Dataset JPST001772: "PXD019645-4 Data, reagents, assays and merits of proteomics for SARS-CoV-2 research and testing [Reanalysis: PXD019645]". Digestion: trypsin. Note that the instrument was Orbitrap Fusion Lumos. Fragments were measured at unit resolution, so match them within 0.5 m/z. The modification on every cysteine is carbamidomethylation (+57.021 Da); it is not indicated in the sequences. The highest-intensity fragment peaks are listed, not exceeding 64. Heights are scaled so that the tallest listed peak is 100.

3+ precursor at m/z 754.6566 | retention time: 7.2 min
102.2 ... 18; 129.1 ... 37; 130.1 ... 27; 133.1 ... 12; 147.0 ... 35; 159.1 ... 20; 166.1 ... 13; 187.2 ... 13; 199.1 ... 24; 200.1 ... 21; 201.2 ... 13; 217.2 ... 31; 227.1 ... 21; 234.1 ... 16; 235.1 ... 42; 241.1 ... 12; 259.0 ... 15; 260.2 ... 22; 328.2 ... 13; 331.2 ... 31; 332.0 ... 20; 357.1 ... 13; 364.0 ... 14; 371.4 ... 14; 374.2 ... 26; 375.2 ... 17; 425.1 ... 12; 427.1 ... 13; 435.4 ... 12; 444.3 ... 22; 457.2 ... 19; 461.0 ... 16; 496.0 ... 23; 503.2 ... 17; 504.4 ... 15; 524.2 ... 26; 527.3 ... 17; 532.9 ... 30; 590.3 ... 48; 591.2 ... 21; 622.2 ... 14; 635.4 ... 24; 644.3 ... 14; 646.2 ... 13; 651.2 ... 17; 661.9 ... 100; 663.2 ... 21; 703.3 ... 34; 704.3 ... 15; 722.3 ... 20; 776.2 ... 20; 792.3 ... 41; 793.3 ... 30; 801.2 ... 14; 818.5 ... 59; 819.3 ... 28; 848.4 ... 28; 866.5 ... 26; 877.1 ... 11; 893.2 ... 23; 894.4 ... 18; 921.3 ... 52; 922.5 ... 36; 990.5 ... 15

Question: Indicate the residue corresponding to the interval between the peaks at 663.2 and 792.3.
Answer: The peaks are 129.1 apart, matching glutamate (E) with residue mass 129.0.

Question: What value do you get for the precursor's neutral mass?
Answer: That works out to 2260.948 Da: (m/z − 1.00728) × 3.

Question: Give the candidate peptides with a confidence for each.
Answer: VDREYEECM(ox)SEDLSENIK (99%)

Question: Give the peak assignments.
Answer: y(1)-H2O 129.1, y(1) 147.0, a(2) 187.2, y(2) 260.2, y(3)-NH3 357.1, y(3) 374.2, y(4) 503.2, y(5) 590.3, b(5)-NH3 646.2, b(5) 663.2, y(6) 703.3, y(6) iso1 704.3, b(6) 792.3, y(7) 818.5, y(7) iso1 819.3, b(7) 921.3

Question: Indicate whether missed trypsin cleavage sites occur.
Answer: The count is 1, after R3.

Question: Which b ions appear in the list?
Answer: b5, b6 and b7.

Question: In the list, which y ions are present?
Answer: y1, y2, y3, y4, y5, y6 and y7.

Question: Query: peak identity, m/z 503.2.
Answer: At m/z 503.2 the ion is y(4), which denotes the last 4 residues (ENIK), charge 1+.